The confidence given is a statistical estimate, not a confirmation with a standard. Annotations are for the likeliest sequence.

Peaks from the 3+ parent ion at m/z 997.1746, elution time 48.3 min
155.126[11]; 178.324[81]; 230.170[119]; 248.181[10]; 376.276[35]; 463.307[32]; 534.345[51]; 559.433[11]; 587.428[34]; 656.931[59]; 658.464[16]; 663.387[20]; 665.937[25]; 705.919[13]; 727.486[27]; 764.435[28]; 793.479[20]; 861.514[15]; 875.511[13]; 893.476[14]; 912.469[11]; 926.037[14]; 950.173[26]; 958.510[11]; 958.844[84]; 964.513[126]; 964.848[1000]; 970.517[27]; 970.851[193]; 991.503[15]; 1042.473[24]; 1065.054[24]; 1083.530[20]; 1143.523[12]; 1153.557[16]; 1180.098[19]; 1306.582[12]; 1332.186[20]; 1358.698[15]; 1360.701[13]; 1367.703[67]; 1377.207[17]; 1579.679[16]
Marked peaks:
ion	m/z
y1	376.276
y2	463.307
y3	534.345
y4	663.387
y5	764.435
y6	893.476
y7	1042.473
y8	1143.523
y9	1306.582
y12	1579.679
b1	587.428
b2	658.464
b6^2	705.919
b3-H3PO4	727.486
b6-H3PO4^2	656.931
b9-H3PO4^2	793.479
a1	559.433
parent-H3PO4^3	964.513
parent-NH3^3	991.503
intact tag	230.170
Likeliest peptide: [TMT6plex]-K[TMT6plex]AS[Phospho]LK[TMT6plex]DSGEYTC[Methylthio]ETEASK[TMT6plex], 99%
Modified residues: a TMT 6/10/11-plex tag on the N-terminus, a TMT 6/10/11-plex tag on K1, phosphorylation on S3, a TMT 6/10/11-plex tag on K5, methylthio (MMTS) blocking on C12 and a TMT 6/10/11-plex tag on K18
Chemical formula: C113[13C]16H214N25[15N]4O44PS2
Precursor error: +0.8 ppm
Share of listed intensity explained: 28%
Bonds covered: 12 of 17
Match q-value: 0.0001
Protein: Obscurin (Obscn, A2AAJ9)
Position in protein: 3319-3336
Organism: Mus musculus
Residues whose order the peaks leave open: S3-D6, S7-E9

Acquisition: The sample was obtained from Mus musculus. Sample conditions: strain: C57BL/6J; material: quadriceps muscle; extract: TiO2 phosphopeptide enrichment (acetyl-lysine flow-through); sex: male; mixed groups: young, aged, aged + Corylin, pooled reference. Protease for the digest: trypsin. Instrument: Orbitrap Fusion Lumos.